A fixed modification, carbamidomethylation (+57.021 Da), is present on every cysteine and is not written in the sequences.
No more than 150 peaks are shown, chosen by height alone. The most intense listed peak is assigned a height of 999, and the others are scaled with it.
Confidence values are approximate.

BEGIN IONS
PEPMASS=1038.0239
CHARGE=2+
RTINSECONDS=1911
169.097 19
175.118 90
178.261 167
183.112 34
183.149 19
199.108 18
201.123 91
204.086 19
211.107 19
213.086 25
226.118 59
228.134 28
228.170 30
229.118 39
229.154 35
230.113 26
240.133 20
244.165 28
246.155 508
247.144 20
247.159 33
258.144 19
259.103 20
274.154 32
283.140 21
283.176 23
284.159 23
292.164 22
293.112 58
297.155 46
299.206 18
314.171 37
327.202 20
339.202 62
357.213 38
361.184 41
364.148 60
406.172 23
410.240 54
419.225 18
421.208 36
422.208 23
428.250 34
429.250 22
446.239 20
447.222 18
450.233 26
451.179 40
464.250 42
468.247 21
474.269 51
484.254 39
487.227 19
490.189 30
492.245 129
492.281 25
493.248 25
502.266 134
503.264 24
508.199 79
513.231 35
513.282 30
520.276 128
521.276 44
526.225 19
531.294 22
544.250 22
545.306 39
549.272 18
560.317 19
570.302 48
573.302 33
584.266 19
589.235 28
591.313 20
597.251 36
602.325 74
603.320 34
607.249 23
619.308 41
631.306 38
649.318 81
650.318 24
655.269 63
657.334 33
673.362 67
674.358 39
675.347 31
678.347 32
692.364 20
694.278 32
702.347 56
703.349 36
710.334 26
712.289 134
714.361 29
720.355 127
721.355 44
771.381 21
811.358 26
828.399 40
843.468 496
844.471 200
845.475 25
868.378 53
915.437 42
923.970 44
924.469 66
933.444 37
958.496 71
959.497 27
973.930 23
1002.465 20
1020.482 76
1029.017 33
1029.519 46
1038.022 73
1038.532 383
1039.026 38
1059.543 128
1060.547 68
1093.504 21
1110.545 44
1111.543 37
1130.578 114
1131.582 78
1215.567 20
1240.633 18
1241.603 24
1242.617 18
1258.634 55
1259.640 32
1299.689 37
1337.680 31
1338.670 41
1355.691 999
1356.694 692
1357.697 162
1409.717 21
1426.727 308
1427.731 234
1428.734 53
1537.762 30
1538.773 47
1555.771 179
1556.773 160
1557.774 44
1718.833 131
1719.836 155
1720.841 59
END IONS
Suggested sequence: EVKYEAPQATDGLAGALDAR (confident)
Modified residues: none; Calculated monoisotopic mass: 2074.0331 Da; Share of listed intensity explained: 72%; Backbone bonds with an ion: 17 of 19; From protein: Target of Myb1 membrane trafficking protein (TOM1, O60784); Stretches of unproven order: E1-V2, G12-L13
Peak identities: 175.118 (y1 +R), 246.155 (y2 +A), 361.184 (y3 +D), 474.269 (y4 +L), 545.306 (y5 +A), 602.325 (y6 +G), 673.362 (y7 +A), 843.468 (y9 +GL), 958.496 (y10 +D), 1059.543 (y11 +T), 1130.578 (y12 +A), 1258.634 (y13 +Q), 1355.691 (y14 +P), 678.347 (y14++), 1426.727 (y15 +A), 1555.771 (y16 +E), 1718.833 (y17 +Y), 923.970 (y18++ +K), 229.118 (b2 +EV), 357.213 (b3 +K), 520.276 (b4 +Y), 649.318 (b5 +E), 720.355 (b6 +A), 1240.633 (y13-H2O), 1241.603 (y13-NH3), 1337.680 (y14-H2O), 1338.670 (y14-NH3), 1537.762 (y16-H2O), 211.107 (b2-H2O), 339.202 (b3-H2O), 502.266 (b4-H2O), 631.306 (b5-H2O), 702.347 (b6-H2O), 201.123 (a2), 492.281 (a4), 692.364 (a6), 1029.017 (precursor-H2O++), 1029.519 (precursor-NH3++), 1038.022 (precursor++), 169.097 (internal AP), 226.118 (internal PQ), 228.170 (internal VK), 292.164 (internal KY), 293.112 (internal YE), 297.155 (internal APQ), 364.148 (internal YEA), 421.208 (internal KYE), 492.245 (internal KYEA), 513.231 (internal PQATD), 247.159 (y2 13C), 493.248 (internal KYEA 13C), 521.276 (b4 13C), 650.318 (b5 13C), 703.349 (b6-H2O 13C), 721.355 (b6 13C), 844.471 (y9 13C), 845.475 (y9 13C2), 924.469 (y18++ 13C), 959.497 (y10 13C), 1060.547 (y11 13C), 1131.582 (y12 13C), 1242.617 (y13-NH3 13C), 1259.640 (y13 13C), 1356.694 (y14 13C), 1357.697 (y14 13C2), 1427.731 (y15 13C), 1428.734 (y15 13C2), 1538.773 (y16-H2O 13C), 1556.773 (y16 13C), 1557.774 (y16 13C2), 1719.836 (y17 13C), 1720.841 (y17 13C2)

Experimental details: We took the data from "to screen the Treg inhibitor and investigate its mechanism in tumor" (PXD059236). Sample: Homo sapiens. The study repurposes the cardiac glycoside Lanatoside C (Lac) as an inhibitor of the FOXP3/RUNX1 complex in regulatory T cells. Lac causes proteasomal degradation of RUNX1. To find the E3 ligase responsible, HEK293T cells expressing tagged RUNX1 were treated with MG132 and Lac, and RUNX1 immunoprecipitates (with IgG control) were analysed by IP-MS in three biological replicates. The protein sample was treated with trypsin for digestion. Data were collected with HCD fragmentation on Orbitrap Fusion Lumos.